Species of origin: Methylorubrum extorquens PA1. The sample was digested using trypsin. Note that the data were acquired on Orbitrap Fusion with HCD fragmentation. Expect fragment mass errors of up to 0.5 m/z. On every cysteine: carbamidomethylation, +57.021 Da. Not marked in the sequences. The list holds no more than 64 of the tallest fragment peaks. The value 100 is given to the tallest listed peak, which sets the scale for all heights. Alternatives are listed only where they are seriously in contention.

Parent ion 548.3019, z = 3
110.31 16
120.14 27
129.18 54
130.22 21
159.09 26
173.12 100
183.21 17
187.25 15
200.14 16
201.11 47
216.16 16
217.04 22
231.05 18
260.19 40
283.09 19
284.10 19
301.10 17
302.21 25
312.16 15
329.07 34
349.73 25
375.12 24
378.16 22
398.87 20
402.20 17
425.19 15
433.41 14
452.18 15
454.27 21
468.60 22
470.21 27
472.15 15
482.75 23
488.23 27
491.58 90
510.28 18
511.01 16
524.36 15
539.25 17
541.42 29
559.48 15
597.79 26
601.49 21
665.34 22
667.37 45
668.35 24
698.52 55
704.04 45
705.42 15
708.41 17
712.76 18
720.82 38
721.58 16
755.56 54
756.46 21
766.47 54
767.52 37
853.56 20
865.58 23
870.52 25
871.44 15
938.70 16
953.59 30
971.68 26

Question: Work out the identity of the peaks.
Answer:
260.19	y2 +LK
375.12	y3 +D
488.23	y4 +L
601.49	y5 +I
698.52	y6 +P
755.56	y7 +G
870.52	y8 +D
971.68	y9 +T
201.11	b2 +VT
472.15	b5 +EAA
559.48	b6 +S
129.18	y1-18
183.21	b2-18
312.16	b3-18
454.27	b5-18
173.12	a2
302.21	a3
756.46	y7 isotope
871.44	y8 isotope

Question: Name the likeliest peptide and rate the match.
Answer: {"VTEAASLTDGPILDLK": "confident"}

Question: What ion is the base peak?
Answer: At m/z 173.12 the ion is a2, which denotes the first 2 residues (VT), charge 1+, minus CO.